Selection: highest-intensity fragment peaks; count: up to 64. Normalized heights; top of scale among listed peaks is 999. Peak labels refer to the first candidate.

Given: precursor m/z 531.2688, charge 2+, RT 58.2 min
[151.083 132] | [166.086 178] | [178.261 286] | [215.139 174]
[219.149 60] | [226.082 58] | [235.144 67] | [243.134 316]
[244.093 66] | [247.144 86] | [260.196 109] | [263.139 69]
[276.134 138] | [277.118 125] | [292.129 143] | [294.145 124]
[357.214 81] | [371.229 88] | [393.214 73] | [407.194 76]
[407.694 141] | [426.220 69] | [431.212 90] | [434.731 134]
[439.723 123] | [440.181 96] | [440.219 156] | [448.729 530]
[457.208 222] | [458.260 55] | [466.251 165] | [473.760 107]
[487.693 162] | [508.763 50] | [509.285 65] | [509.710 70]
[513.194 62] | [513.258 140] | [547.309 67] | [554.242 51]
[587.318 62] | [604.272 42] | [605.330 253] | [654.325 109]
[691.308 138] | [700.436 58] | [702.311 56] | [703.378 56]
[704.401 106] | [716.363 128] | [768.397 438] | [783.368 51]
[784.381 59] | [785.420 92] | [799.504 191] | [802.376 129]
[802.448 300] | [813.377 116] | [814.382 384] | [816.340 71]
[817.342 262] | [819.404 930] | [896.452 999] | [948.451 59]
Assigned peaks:
mz,ion
166.086,y1 +F
294.145,y2 +Q
457.208,y3 +Y
604.272,y4 +F
691.308,y5 +S
819.404,y6 +K
948.451,y7 +E
243.134,b2 +LE
371.229,b3 +K
458.260,b4 +S
605.330,b5 +F
768.397,b6 +Y
896.452,b7 +Q
448.729,b7++
276.134,y2-H2O
277.118,y2-NH3
440.181,y3-NH3
802.376,y6-NH3
587.318,b5-H2O
439.723,b7-H2O++
440.219,b7-NH3++
215.139,a2
292.129,YQ internal
Best match: LEKSFYQF
Certainty: confident
Elemental formula: C52H72N10O14
Calculated mass: 1060.5229 Da
Error: +0.1 ppm
Intensity explained: 55%
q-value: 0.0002
Organism: Homo sapiens
Stretches of unproven order: none
Likely interfering peptide: VYVQNVVKL (2+), giving y2 260.196, b2 263.139, y6 700.436, b6 703.378, y7 799.504, b7 802.448

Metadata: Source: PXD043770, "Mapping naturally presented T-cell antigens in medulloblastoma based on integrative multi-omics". Taxonomy: Homo sapiens. Sample conditions: material: brain tumor tissue; clinical group: medulloblastoma; extract: HLA class I immunoprecipitation (W6/32). No protease step here; the peptides were measured undigested. For these measurements the instrument was Orbitrap Fusion Lumos and fragmentation was done by CID.